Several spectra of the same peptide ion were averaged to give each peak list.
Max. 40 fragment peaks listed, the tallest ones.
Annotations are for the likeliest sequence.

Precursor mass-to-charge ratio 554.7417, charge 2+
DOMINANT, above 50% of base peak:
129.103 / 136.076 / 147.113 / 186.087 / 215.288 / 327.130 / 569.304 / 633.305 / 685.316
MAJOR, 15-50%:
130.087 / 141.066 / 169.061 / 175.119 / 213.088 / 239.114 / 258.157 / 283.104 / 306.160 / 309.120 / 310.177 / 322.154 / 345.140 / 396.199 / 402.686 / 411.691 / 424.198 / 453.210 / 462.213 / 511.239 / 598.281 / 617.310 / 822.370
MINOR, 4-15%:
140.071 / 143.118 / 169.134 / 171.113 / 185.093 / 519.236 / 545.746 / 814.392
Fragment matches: 175.119 y1; 322.154 y2; 633.305 y5; 345.140 b3; 258.157 y2-64; 519.236 y4-17; 569.304 y5-64; 814.392 y7-64; 213.088 b2-18; 327.130 b3-18; 545.746 p-18^2
ID: ETNMPVDM(ox)R
Confidence: likely
Also possible: ETNM(ox)PVDMR - unlikely

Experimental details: Sample from Escherichia coli. Method used for fragmentation: HCD.